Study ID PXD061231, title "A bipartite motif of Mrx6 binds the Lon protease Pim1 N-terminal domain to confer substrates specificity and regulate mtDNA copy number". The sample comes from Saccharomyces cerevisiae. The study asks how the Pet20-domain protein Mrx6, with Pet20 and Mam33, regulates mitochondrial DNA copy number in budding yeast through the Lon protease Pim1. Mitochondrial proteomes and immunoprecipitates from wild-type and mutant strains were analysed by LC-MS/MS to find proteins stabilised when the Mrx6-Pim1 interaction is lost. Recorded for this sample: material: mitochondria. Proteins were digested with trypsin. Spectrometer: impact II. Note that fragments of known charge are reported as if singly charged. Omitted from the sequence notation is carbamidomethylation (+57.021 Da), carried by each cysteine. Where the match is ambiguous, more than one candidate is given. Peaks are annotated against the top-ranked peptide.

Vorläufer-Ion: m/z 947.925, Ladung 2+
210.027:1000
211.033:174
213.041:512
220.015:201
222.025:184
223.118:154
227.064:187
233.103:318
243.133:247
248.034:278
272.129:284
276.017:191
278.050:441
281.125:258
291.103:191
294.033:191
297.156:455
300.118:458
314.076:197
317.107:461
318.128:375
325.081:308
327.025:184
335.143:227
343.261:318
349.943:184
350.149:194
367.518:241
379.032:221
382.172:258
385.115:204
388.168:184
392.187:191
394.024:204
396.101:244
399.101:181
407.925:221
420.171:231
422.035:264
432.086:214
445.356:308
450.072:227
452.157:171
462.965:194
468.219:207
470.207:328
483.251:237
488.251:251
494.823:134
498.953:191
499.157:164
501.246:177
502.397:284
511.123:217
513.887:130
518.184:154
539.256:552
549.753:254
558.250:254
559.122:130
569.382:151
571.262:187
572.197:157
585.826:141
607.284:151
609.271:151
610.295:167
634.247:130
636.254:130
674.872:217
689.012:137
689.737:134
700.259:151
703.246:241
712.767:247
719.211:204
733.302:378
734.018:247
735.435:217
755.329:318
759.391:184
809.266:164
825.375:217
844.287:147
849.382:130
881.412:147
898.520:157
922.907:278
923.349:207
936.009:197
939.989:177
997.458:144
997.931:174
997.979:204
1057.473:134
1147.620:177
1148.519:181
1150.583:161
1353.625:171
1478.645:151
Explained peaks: 539.256 -> y5+; 997.458 -> y9+; 1478.645 -> y13+; 318.128 -> b3+; 300.118 -> b3-H2O+; 733.302 -> b7-H2O+
Likeliest peptide: TSEVNGYFACQVGYGSR
Match probability: 0.90
Modifications: only the fixed ones; Chemical formula: C81H119N23O28S; Calculated mass: 1893.8316 Da; Share of listed intensity explained: 9%; Backbone bonds with an ion: 4 of 16; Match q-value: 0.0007; Source protein: Large ribosomal subunit protein uL3m (MRPL9, P31334); Protein positions: 97-113; Species: Saccharomyces cerevisiae; Precursor neutral mass: 1893.835 Da; Order not shown by the fragments: T1-E3, N5-F8, A9-V12, G13-R17